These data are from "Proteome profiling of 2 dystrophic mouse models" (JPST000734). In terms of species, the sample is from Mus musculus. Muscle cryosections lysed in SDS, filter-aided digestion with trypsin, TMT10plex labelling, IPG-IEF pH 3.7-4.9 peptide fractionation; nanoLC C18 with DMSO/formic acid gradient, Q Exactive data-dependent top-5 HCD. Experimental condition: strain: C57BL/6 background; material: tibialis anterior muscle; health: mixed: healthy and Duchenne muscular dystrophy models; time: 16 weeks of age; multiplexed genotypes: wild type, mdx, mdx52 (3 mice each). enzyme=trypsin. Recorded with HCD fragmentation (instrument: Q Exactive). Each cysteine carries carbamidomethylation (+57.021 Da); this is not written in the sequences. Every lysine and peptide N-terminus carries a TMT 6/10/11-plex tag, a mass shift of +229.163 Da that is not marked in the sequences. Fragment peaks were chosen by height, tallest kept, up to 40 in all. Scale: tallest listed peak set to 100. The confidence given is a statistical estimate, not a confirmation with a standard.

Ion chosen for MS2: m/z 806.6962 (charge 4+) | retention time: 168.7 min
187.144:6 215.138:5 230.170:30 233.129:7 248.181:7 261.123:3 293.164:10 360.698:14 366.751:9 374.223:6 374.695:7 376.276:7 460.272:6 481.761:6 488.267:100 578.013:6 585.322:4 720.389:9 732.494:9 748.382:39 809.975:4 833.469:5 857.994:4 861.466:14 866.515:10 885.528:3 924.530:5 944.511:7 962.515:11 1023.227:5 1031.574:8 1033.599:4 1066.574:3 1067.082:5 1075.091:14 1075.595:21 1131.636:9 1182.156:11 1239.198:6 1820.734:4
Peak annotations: 376.276 (y1 +K), 732.494 (y4 +TVR), 366.751 (y4²⁺), 1033.599 (y6 +WD), 809.975 (y9²⁺ +NNK), 866.515 (y10²⁺ +I), 578.013 (y10³⁺), 1031.574 (y13²⁺ +SQD), 1075.091 (y14²⁺ +S), 1131.636 (y15²⁺ +L), 1182.156 (y16²⁺ +T), 374.223 (b2 +SG), 488.267 (b3 +N), 585.322 (b4 +P), 748.382 (b5 +Y), 861.466 (b6 +I), 962.515 (b7 +T), 1075.595 (b8 +L), 1066.574 (y14-NH3²⁺), 944.511 (b7-H2O), 460.272 (a3), 720.389 (a5), 833.469 (a6), 187.144 (internal IT-CO), 215.138 (internal IT), 233.129 (internal PY-CO), 261.123 (internal PY), 230.170 (whole tag), 1067.082 (y14-NH3²⁺ M+1)
Leading candidate: SGNPYITLSSQDINNKWDTVRK
Reliability: high
Formula: C134[13C]12H234N35[15N]3O43 | Theoretical neutral mass: 3222.7606 Da | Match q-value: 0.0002 | Taxon: Mus musculus | Measured neutral mass: 3222.756 Da | Residues whose order the peaks leave open: S1-G2, S10-D12, N14-K16, W17-D18, T19-R21